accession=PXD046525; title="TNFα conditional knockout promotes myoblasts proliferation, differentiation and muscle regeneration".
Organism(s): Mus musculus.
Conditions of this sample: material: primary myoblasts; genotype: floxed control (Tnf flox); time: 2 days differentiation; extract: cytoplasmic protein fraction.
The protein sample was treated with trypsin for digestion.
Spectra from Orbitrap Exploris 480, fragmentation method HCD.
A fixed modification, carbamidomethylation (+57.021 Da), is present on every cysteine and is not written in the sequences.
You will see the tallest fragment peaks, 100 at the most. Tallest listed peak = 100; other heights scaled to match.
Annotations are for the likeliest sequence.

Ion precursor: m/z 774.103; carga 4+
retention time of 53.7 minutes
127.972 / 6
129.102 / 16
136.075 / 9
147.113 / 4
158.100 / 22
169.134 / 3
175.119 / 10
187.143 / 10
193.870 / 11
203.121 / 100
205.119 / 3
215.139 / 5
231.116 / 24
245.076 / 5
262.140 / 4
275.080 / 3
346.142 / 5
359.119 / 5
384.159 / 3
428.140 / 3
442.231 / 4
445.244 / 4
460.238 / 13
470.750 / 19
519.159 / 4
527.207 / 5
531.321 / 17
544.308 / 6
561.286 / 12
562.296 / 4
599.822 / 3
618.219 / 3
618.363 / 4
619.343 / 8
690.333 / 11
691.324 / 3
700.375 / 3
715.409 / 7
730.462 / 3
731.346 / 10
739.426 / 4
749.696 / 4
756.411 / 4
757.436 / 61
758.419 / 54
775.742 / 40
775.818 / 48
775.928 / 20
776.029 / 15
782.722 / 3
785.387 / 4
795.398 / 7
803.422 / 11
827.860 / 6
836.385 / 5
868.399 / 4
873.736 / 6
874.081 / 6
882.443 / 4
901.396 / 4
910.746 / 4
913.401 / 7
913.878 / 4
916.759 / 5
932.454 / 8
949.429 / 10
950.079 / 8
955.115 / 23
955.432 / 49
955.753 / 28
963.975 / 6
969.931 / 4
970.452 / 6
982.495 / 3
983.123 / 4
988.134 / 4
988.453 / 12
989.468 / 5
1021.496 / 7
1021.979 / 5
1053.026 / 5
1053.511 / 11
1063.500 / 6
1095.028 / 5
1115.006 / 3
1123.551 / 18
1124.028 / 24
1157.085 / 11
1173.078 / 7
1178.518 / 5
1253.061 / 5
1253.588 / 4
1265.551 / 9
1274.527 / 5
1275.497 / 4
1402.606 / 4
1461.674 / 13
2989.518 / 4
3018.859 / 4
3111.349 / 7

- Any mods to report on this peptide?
  No, nothing to report.

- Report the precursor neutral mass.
  Multiplying (m/z − 1.00728) by 4 gives a neutral mass of 3092.383 Da.

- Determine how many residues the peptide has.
  The peptide has 27 residues.

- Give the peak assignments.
  147.113	y1 +K
262.140	y2 +D
460.238	y4 +PT
561.286	y5 +T
690.333	y6 +E
803.422	y7 +L
932.454	y8 +E
1063.500	y9 +M
1178.518	y10 +D
1265.551	y11 +S
1461.674	y13 +PV
731.346	y13(2+)
795.398	y14(2+) +K
963.975	y17(2+) +HTV
1021.496	y18(2+) +D
1095.028	y19(2+) +F
1123.551	y20(2+) +G
1173.078	y21(2+) +V
1253.061	y22(2+) +C
873.736	y23(3+) +N
916.759	y24(3+) +E
955.115	y25(3+) +D
988.134	y26(3+) +V
231.116	b2 +MV
346.142	b3 +D
129.102	y1-H2O
442.231	y4-H2O
1115.006	y20-NH3(2+)
949.429	b17-H2O(2+)
203.121	a2
359.119	int DEN

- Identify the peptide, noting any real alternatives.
  MVDENCVGFDHTVKPVSDMELETPTDK
Confidence: near certain